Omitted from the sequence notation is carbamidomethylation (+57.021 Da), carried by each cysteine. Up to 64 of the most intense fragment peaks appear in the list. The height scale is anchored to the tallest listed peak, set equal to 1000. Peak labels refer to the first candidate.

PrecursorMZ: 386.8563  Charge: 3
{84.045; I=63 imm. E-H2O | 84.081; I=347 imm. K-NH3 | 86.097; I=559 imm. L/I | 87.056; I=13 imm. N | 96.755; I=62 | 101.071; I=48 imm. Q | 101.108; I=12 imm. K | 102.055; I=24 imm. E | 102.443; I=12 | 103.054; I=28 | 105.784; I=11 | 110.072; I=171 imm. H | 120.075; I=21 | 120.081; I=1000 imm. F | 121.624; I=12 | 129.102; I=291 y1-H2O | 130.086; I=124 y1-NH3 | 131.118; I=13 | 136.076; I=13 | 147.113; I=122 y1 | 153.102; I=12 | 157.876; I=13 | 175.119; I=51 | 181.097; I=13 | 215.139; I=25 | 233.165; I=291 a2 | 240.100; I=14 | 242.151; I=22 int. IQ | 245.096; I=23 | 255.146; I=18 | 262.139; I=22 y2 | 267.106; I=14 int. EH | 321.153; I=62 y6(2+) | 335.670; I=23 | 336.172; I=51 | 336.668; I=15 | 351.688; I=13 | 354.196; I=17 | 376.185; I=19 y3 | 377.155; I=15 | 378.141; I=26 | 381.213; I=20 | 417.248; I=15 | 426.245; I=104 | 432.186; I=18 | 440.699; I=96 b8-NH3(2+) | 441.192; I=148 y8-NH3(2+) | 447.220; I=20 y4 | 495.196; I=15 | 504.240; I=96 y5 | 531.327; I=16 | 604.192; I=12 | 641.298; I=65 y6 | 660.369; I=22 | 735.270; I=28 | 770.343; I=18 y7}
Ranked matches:
1. FIQEHGANDK	99%
Molecular formula: C50H75N15O17; Monoisotopic mass: 1157.5465 Da; Error: +0.5 ppm; Matched intensity: 83%; Cleavages seen: 7 of 9; Protein: AH domain-containing protein (TRIADDRAFT_2519, B3RR81); Residues: 88-97; Order taken from the database: F1-Q3

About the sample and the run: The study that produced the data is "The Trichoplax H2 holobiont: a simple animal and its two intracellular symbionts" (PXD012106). Taxon: Trichoplax sp. H2. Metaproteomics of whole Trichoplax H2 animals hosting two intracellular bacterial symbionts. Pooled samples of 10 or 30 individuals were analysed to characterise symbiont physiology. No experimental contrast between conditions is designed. Conditions of this sample: material: whole animals. Cleaved with trypsin. Spectra from Q Exactive, fragmentation method HCD.